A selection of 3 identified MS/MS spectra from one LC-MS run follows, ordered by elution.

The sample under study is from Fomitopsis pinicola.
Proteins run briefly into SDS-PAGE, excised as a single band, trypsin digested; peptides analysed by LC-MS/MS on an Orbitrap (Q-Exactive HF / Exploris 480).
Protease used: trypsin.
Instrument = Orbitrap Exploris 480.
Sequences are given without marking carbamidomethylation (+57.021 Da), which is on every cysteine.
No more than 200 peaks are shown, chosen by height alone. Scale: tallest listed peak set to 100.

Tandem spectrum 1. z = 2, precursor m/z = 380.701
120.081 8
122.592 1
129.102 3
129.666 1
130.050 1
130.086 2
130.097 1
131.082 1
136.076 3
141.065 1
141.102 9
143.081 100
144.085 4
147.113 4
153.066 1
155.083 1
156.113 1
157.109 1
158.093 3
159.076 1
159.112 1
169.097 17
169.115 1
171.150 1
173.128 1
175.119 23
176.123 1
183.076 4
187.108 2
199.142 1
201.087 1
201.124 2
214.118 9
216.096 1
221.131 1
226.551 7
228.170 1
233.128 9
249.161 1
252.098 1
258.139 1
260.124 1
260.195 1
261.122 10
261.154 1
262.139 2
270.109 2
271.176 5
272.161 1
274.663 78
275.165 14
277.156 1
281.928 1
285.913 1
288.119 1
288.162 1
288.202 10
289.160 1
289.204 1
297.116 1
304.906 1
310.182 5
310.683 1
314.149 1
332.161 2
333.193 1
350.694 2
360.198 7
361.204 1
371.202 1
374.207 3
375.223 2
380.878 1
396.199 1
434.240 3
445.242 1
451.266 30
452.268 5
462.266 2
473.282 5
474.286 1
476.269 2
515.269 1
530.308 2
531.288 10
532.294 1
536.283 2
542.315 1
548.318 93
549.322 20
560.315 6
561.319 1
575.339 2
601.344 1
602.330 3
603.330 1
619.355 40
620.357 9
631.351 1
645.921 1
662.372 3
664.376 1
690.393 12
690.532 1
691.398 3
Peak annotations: 175.119 y1 +R; 289.160 y2 +N; 360.198 y3 +A; 473.282 y4 +L; 560.315 y5 +S; 631.351 y6 +A; 130.050 b1 +[Acetyl]-S; 201.087 b2 +A; 288.119 b3 +S; 157.109 y1-H2O; 158.093 y1-NH3; 183.076 b2-H2O; 270.109 b3-H2O; 260.124 a3; 176.123 y1 iso1; 361.204 y3 iso1; 474.286 y4 iso1; 561.319 y5 iso1
Peptide matches:
#1 [Acetyl]-SASLANR - strong

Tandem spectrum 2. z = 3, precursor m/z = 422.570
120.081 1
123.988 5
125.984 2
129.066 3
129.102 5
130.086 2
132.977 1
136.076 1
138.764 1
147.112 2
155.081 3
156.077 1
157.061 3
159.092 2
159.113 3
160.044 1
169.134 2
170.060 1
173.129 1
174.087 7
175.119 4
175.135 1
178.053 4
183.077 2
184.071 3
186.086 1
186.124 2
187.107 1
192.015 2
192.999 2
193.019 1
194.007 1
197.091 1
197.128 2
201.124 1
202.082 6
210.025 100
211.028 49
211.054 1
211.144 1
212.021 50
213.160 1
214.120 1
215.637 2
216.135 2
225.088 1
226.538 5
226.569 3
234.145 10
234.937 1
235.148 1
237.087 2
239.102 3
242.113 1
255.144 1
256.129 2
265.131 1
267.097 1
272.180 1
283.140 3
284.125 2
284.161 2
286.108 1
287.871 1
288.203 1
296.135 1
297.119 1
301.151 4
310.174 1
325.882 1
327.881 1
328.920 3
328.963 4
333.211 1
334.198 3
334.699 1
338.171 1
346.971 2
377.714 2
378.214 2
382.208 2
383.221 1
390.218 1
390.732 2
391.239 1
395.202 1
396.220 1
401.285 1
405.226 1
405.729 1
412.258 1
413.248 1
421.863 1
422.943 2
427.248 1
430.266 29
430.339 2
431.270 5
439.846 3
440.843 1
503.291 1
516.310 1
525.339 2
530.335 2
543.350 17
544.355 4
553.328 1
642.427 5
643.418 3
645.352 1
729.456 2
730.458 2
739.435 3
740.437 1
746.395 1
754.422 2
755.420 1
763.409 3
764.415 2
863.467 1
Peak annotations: 175.119 y1 +R; 288.203 y2 +I; 401.285 y3 +L; 530.335 y4 +E; 334.198 y5++ +H; 754.422 y6 +S; 377.714 y6++; 427.248 y7++ +V; 183.077 b2-NH3; 296.135 b3-H2O; 297.119 b3-NH3; 395.202 b4-H2O; 334.699 y5++ iso1; 755.420 y6 iso1
Peptide matches:
#1 QANVVSHELIR - strong

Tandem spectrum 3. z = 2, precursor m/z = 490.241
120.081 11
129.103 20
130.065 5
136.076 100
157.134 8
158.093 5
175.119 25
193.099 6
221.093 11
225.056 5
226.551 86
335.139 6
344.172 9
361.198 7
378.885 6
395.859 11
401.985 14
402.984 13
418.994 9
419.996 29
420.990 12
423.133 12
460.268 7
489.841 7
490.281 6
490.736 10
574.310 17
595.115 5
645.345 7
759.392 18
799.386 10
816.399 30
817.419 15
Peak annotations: 175.119 y1 +R; 361.198 y2 +W; 460.268 y3 +V; 574.310 y4 +N; 645.345 y5 +A; 759.392 y6 +N; 816.399 y7 +G; 221.093 b2 +YG; 335.139 b3 +N; 158.093 y1-NH3; 344.172 y2-NH3; 799.386 y7-NH3; 193.099 a2; 136.076 immonium Y
Peptide matches:
#1 YGNANVWR - very strong